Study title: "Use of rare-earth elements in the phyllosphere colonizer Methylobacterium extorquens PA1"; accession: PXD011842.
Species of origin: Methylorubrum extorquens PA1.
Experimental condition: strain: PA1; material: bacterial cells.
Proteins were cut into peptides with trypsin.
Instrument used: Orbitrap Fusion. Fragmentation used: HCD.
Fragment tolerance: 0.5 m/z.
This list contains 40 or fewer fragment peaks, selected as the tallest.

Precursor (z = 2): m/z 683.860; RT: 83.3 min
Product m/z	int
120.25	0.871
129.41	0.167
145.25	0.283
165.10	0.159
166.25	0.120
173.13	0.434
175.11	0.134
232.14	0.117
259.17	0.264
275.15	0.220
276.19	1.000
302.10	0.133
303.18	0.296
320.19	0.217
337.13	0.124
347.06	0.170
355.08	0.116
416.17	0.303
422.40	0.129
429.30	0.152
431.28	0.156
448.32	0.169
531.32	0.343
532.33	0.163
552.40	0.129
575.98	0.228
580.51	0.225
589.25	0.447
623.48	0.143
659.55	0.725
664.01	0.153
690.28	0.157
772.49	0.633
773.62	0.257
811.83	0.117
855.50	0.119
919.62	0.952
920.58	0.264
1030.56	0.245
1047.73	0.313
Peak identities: {"175.11": "y1", "232.14": "y2", "303.18": "y3", "416.17": "y4", "531.32": "y5", "659.55": "y6", "772.49": "y7", "919.62": "y8", "1047.73": "y9", "173.13": "b2", "320.19": "b3", "448.32": "b4", "1030.56": "y9-NH3", "302.10": "b3-H2O", "431.28": "b4-NH3", "690.28": "b6-H2O", "145.25": "a2", "120.25": "F immonium", "532.33": "y5 isotope", "773.62": "y7 isotope", "920.58": "y8 isotope"}
Best hit: TAFQFIQDLAGR - high
Mods: none
Formula: C62H95N17O18
Theoretical neutral mass: 1365.7041 Da
Explained intensity: 63%
Cleavages seen: 10 of 11
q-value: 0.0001
Residues the ladder does not order: T1-A2